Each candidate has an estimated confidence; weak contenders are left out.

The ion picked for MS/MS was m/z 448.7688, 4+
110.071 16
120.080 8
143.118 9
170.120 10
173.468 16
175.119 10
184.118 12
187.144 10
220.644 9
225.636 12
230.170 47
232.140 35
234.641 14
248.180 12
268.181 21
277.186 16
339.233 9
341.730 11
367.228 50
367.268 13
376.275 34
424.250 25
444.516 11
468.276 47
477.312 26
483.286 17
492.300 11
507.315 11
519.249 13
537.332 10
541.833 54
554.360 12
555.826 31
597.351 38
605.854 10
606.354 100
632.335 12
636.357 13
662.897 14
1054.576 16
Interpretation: (tmt)-HTLEE(cam)YK(tmt)K(tmt) (prob. 45%) / (tmt)-HTLE(cam)EYK(tmt)K(tmt) (prob. 5%)
The peaks do not settle the modification site.
Ion assignments, taking the likeliest candidate: 110.071: imm H, 184.118: b1(2+), 225.636: b2-H2O(2+), 230.170: whole tag, 234.641: b2(2+), 339.233: a1, 367.228: b1, 367.268: y2(2+), 376.275: y1, 444.516: precursor-NH3(4+), 468.276: b2, 541.833: y4(2+), 597.351: y5-H2O(2+), 606.354: y5(2+), 662.897: y6(2+)

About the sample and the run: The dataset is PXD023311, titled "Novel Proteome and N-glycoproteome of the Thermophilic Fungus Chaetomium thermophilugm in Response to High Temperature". Taxon: Thermochaetoides thermophila. For digestion, trypsin was used. Note that the data were acquired on Q Exactive Plus with HCD fragmentation.